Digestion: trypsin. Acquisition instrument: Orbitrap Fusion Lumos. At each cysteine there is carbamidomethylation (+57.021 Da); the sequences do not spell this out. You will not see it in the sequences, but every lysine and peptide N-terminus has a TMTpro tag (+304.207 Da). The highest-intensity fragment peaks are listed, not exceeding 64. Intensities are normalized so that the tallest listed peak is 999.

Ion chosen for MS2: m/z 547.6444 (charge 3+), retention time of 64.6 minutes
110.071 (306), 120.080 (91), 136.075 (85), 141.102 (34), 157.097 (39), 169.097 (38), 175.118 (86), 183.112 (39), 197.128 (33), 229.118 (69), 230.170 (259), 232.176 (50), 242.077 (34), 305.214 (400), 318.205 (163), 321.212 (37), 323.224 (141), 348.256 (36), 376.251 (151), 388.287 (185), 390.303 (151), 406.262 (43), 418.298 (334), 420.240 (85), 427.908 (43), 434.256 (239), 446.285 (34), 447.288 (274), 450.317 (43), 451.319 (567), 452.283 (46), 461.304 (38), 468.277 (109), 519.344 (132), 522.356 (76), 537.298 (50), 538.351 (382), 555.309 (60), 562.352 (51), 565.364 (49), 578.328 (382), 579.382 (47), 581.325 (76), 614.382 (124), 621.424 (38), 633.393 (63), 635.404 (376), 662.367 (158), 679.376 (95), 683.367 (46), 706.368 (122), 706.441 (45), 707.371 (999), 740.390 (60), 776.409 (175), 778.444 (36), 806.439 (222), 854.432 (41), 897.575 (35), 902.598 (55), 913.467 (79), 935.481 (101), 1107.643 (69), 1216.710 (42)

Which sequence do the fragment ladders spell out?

In neutral form, the 3+ precursor at m/z 547.6444 has a mass of 1639.911 Da.

Reading from the C-terminal end, the y series starts at water plus a proton (19.018):
y1 451.319: +432.301 = K(+304.21)
y2 538.351: +87.032 = S
y3 635.404: +97.053 = P
y4 706.441: +71.037 = A
From the last y ion to the intact peptide (MH+): 934.48 = a gap of unknown composition

b series, reading in from the N-terminus, initial value a proton (1.007):
b1 376.251: +375.244 = A with the terminal +304.21
b2 447.288: +71.037 = A
b3 578.328: +131.040 = M
b4 707.371: +129.043 = E
b5 806.439: +99.068 = V
b6 935.481: +129.042 = E

The spectrum matches AAMEVEAPSK, whose calculated mass is 1639.910 Da.

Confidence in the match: almost certain, 99%
Annotation:
mz,ion
451.319,y1
538.351,y2
635.404,y3
318.205,y3++
706.441,y4
376.251,b1
447.288,b2
578.328,b3
707.371,b4
806.439,b5
935.481,b6
348.256,a1
679.376,a4
778.444,a5
141.102,AP-CO internal
169.097,AP internal
229.118,EV internal
305.214,cleaved tag